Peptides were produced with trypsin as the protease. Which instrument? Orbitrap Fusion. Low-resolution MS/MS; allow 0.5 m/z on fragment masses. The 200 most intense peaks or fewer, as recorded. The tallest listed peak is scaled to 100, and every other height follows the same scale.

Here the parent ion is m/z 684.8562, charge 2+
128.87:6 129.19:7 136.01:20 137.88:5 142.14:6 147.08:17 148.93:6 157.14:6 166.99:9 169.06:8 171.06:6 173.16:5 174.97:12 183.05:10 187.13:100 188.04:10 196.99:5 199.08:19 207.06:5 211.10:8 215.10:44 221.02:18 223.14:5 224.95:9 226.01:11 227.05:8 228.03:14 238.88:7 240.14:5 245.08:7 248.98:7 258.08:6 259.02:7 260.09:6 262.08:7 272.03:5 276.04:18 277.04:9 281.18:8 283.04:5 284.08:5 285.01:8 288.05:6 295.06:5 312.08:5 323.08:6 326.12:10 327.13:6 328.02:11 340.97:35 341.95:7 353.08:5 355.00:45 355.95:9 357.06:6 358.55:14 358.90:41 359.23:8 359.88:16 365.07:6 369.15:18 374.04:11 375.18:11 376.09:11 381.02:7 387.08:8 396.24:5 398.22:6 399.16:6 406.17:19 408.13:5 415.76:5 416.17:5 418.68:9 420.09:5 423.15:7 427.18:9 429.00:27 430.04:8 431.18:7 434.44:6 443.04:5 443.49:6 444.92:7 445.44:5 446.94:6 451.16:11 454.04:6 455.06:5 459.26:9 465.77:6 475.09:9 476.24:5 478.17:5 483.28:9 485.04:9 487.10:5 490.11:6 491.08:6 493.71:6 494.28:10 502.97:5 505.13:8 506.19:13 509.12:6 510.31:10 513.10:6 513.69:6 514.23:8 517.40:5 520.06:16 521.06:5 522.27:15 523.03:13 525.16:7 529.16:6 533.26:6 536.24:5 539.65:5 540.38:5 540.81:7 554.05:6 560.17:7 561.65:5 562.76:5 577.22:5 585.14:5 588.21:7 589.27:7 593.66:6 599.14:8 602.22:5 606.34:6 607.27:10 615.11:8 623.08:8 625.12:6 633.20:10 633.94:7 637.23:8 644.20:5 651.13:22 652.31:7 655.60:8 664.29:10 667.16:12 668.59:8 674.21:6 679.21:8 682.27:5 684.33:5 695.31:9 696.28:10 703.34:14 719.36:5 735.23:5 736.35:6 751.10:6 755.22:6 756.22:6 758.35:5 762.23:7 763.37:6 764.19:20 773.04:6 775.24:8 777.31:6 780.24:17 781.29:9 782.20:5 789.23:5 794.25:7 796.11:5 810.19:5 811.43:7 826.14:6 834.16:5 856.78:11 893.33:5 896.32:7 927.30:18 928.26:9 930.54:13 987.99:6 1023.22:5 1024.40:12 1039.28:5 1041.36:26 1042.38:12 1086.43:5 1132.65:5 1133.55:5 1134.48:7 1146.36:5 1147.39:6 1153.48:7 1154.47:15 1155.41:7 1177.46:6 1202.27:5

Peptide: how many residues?
11 amino acid residues.

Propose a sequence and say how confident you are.
TLINFEEFVEK (confidence 99%)

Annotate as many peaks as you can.
y1 at 147.08, y2 at 276.04, y4 at 522.27, y5 at 651.13, y5++ at 326.12, y6 at 780.24, y7 at 927.30, y8 at 1041.36, y9 at 1154.47, b2 at 215.10, b3 at 328.02, b5 at 589.27, y2-H2O at 258.08, y2-NH3 at 259.02, y4-NH3 at 505.13, y5-H2O at 633.20, y6-H2O at 762.23, y8-NH3 at 1024.40, b2-H2O at 196.99, a2 at 187.13, y5 isotope at 652.31, y6 isotope at 781.29, y7 isotope at 928.26, y8 isotope at 1042.38, y9 isotope at 1155.41